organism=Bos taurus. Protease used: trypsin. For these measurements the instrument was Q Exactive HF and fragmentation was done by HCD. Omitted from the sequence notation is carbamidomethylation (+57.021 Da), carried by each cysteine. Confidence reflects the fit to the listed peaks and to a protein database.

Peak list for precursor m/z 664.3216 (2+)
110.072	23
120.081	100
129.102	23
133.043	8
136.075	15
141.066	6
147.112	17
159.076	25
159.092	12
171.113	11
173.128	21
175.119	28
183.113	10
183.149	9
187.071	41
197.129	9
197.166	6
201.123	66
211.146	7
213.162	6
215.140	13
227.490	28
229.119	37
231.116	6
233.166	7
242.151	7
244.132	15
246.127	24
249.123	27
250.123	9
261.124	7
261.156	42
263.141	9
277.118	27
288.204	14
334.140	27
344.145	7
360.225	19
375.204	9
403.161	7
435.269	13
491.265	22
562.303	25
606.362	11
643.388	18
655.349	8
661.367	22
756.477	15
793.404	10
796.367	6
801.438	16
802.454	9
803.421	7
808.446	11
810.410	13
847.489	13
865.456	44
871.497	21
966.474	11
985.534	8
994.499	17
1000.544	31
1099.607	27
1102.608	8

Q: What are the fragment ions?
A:
y1 +K: 147.112
y2 +N: 261.156
y3 +V: 360.225
y4 +M: 491.265
y5 +A: 562.303
y6 +V: 661.367
y7 +F: 808.446
y8 +G: 865.456
y9 +E: 994.499
b2 +GE: 187.071
b3 +F: 334.140
y1-H2O: 129.102
y2-NH3: 244.132
a2: 159.076
int GFVA: 375.204
Imm-F: 120.081

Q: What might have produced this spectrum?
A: GEFEGFVAMVNK [very strong, 99%]
Probable co-eluting peptide: EVVEDINQLLR, charge 2, m/z 664.36; its peaks: y1 175.119, b2 229.119, y2 288.204, y5 643.388, y6 756.477, y7 871.497, y8 1000.544, y9 1099.607